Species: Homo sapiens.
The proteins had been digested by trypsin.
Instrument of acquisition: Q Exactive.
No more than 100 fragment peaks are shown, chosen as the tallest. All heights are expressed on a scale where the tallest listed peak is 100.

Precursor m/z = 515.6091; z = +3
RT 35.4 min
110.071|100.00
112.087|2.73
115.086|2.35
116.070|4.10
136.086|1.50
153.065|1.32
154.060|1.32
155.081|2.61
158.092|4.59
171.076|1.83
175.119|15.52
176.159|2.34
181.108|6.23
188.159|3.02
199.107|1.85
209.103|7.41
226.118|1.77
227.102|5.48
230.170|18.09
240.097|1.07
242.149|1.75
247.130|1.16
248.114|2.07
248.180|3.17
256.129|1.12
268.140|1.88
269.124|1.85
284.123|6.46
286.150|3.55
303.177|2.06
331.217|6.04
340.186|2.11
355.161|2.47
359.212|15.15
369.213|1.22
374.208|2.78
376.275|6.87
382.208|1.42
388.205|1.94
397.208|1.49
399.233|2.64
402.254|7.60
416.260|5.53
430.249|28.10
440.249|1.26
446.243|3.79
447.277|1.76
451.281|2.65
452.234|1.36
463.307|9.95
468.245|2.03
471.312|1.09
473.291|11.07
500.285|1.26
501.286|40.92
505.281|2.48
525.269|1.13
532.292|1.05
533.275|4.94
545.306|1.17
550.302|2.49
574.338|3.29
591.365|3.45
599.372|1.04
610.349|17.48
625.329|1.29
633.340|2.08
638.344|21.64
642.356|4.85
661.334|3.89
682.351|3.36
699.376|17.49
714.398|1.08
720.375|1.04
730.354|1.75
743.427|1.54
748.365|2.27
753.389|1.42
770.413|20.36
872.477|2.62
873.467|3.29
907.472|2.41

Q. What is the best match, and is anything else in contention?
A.
  [TMT6plex]-EAAHHAGPELQR, probability 99%

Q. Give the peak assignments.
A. 175.119 = y1, 303.177 = y2, 416.260 = y3, 545.306 = y4, 642.356 = y5, 699.376 = y6, 770.413 = y7, 907.472 = y8, 359.212 = b1, 430.249 = b2, 501.286 = b3, 638.344 = b4, 388.205 = b5++, 452.234 = b7++, 158.092 = y1-NH3, 286.150 = y2-NH3, 399.233 = y3-NH3, 625.329 = y5-NH3, 682.351 = y6-NH3, 753.389 = y7-NH3, 331.217 = a1, 402.254 = a2, 473.291 = a3, 610.349 = a4, 155.081 = internal-GP, 181.108 = internal-AH-CO, 199.107 = internal-PE-CO, 209.103 = internal-AH, 226.118 = internal-AGP, 227.102 = internal-PE, 242.149 = internal-LQ, 284.123 = internal-GPE, 340.186 = internal-PEL, 355.161 = internal-AGPE, 397.208 = internal-GPEL, 468.245 = internal-PELQ, 110.071 = immonium H, 112.087 = immonium R-NH3, 230.170 = whole tag

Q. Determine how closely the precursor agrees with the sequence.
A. Calc. m/z 515.6092, error -0.2 ppm.

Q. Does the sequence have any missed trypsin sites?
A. There are none.

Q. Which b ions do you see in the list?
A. b1, b2, b3, b4, b5 and b7.

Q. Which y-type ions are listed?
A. y1, y2, y3, y4, y5, y6, y7 and y8.